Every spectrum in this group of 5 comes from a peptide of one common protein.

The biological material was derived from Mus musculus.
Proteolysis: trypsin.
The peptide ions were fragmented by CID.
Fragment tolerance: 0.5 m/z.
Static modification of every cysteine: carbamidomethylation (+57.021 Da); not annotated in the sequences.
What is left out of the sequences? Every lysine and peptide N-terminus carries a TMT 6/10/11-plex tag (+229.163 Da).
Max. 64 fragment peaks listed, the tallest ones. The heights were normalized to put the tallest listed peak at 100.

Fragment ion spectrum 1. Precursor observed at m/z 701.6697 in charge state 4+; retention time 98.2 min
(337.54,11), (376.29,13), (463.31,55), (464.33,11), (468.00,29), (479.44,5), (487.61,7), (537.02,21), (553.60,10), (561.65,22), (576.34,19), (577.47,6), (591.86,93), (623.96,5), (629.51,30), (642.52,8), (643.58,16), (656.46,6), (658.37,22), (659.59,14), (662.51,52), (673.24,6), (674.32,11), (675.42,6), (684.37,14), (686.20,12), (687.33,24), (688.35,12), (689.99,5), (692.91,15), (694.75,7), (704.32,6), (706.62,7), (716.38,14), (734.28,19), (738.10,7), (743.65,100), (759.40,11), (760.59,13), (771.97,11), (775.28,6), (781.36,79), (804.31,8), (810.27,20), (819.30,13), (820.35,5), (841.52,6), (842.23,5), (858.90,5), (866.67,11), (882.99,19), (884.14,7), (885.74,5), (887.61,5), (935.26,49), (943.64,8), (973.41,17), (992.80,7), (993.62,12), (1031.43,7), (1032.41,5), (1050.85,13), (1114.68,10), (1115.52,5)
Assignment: QKLEDKVEDLVDQLSK
How sure: confident, 99%
Peaks accounted for: b13^3 (743.65), b9^3 (591.86), b14^3 (781.36), y2 (463.31), b11^3 (662.51), b10^3 or y9-18^2 (629.51), y4-17 or a2 (687.33), b5^2 (537.02), y3 (576.34), b12^2 (1050.85), y5 (819.30), y1 (376.29), y2 iso1 (464.33), y11^2 (866.67), b13^2 (1114.68), b8^3 (553.60), b10^2 (943.64), y7 (1031.43), y4 (704.32), y3 iso1 (577.47), y5 iso1 (820.35), b4^2 (479.44), y7 iso1 (1032.41)

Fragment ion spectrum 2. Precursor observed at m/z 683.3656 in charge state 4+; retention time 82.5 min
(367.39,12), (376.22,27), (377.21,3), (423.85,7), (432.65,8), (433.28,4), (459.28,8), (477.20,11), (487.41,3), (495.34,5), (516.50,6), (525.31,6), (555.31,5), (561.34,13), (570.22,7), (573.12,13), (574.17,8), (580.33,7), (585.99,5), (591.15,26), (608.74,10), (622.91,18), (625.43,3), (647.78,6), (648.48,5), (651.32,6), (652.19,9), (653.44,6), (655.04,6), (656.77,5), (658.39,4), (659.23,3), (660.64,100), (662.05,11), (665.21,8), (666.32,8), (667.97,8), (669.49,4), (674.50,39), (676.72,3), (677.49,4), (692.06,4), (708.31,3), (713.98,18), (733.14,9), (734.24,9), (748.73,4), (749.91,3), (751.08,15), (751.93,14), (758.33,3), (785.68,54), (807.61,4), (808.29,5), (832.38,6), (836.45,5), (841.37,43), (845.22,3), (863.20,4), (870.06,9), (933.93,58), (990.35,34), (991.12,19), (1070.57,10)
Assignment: NFGQELAQVQHSIGQLCNTK
How sure: confident, 99%
Peaks accounted for: b15^2 (933.93), b13^2 (841.37), b16^2 (990.35), y1 (376.22), y3 (591.15), y4 (751.08), y3-18 (573.12), y2 (477.20), b17^2 (1070.57), b9^2 (608.74), y4-17 (734.24), b14^2 (870.06), y5^2 (432.65), y2-18 (459.28), y1 iso1 (377.21)

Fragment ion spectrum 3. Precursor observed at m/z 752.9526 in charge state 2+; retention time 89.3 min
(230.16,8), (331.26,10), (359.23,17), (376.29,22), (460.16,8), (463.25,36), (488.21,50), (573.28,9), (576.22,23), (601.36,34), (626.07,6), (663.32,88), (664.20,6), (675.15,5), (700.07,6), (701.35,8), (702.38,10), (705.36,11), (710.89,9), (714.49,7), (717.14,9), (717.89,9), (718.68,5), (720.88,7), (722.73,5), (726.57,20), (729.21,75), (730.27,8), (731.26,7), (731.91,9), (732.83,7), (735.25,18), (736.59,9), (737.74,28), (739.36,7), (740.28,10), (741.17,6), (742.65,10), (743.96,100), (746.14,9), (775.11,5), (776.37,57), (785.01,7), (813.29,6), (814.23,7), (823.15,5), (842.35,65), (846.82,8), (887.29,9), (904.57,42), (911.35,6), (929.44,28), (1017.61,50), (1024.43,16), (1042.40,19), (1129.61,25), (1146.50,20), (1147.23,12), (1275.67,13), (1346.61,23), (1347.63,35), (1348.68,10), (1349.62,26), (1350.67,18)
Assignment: EELQISLSK
How sure: confident, 99%
Peaks accounted for: p-18^2 (743.96), y4 (663.32), b4 (729.21), b5 (842.35), y5 (776.37), y7 (1017.61), b2 (488.21), y6 (904.57), y2 (463.25), b3 (601.36), b6 (929.44), b8 (1129.61), y3 (576.22), y1 (376.29), y8 (1146.50), b7 (1042.40), b1 (359.23), b7-18 (1024.43), a1 (331.26), a3 (573.28), b4 iso1 (730.27), a4 (701.35), a2 (460.16), y4 iso1 (664.20), b6-18 (911.35)

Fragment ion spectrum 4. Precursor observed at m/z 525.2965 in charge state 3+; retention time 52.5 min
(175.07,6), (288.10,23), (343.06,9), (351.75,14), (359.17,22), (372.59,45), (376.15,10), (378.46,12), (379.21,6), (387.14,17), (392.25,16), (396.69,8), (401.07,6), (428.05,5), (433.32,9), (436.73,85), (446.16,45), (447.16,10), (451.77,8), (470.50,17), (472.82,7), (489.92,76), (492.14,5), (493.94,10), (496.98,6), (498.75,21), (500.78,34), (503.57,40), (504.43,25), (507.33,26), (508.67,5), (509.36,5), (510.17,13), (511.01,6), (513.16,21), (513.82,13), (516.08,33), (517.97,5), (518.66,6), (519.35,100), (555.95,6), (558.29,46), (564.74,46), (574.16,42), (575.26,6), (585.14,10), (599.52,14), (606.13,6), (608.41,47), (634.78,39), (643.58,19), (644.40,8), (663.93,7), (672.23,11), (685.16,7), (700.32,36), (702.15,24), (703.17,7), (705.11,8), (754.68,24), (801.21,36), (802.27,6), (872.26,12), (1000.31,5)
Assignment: LELSEAQQSALR
How sure: confident, 99%
Peaks accounted for: p-18^3 (519.35), b6^2 (436.73), b9^2 (608.41), b8^2 (564.74), y4 (446.16), y5 (574.16), b10-18^2 (634.78), b11^2 (700.32), b5 (801.21), b7^2 (500.78), y6 (702.15), y2 (288.10), y3 (359.17), b10^2 (643.58), y7^2 (387.14), y6^2 (351.75), b6 (872.26), b4 (672.23), y4 iso1 (447.16), b3 (585.14), b1 (343.06), y8^2 (451.77), y6 iso1 (703.17), y1 (175.07), b5 iso1 (802.27), y5 iso1 (575.26), b7 (1000.31)

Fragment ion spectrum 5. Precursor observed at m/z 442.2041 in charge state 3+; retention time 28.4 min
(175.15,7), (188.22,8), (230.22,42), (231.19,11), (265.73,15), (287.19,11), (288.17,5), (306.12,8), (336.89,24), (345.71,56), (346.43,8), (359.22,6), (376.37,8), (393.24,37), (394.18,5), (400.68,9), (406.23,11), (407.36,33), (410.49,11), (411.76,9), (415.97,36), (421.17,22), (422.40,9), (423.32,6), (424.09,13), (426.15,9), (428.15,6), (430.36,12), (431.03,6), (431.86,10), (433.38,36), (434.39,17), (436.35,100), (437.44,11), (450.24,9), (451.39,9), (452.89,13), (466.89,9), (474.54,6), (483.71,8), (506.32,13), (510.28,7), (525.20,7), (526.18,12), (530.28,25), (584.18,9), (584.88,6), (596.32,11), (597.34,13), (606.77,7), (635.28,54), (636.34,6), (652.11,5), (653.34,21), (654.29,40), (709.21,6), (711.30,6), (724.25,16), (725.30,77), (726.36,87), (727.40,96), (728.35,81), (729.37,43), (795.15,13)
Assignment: EFECHSMR
How sure: confident, 99%
Peaks accounted for: p-18^3 (436.35), y5^2 (345.71), b3 (635.28), y3 (393.24), y4 (530.28), y4^2 (265.73), b2 (506.32), y6^2 (410.49), b5^2 (466.89), y7^2 (483.71), y2 (306.12), b6^2 (510.28), y1 (175.15), b1 (359.22), b3 iso1 (636.34), y3 iso1 (394.18)

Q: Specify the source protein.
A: Thyroid hormone receptor interactor 11 (Trip11, B2RY51).